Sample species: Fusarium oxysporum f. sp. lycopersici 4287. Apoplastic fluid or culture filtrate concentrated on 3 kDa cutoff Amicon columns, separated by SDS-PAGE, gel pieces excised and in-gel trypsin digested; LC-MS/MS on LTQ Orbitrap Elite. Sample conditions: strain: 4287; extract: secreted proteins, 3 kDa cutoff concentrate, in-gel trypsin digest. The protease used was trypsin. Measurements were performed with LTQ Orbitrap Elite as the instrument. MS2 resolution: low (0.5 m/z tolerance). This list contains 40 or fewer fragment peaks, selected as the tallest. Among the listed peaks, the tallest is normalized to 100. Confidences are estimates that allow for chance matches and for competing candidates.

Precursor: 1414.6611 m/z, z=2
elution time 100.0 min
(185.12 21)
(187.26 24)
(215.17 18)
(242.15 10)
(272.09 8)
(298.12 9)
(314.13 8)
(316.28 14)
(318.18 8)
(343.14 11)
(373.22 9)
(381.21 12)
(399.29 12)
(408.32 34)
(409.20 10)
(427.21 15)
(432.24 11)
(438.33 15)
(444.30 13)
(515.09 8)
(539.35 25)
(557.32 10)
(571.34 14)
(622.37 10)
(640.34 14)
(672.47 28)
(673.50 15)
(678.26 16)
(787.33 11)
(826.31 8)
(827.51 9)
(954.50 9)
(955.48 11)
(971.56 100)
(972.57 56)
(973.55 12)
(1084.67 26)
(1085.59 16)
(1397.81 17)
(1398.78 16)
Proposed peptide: TLTTSATGDSFTFTPSELPSDTYNFK (90%)
Elemental formula: C126H186N28O46
Theoretical neutral mass: 2827.3076 Da
Intensity explained: 63%
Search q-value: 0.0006
Protein: Yeast cell wall synthesis Kre9/Knh1-like N-terminal domain-containing protein (FOXG_00537, A0A0J9U5T6)
Residues: 62-87
Species: Fusarium oxysporum
Measured neutral mass: 2827.308 Da
Order not shown by the fragments: T1-L2, T4-T14, P15-E17, P19-S20, N24-K26
Peak labels: a2 187.26 | b2 215.17 | b3-H2O 298.12 | b3 316.28 | b4-H2O 399.29 | y3 408.32 | y3 iso1 409.20 | b6-H2O 557.32 | y4 571.34 | y5 672.47 | y5 iso1 673.50 | y6 787.33 | y8-NH3 954.50 | y8 971.56 | y8 iso1 972.57 | y9 1084.67 | y9 iso1 1085.59 | y12 1397.81 | y12 iso1 1398.78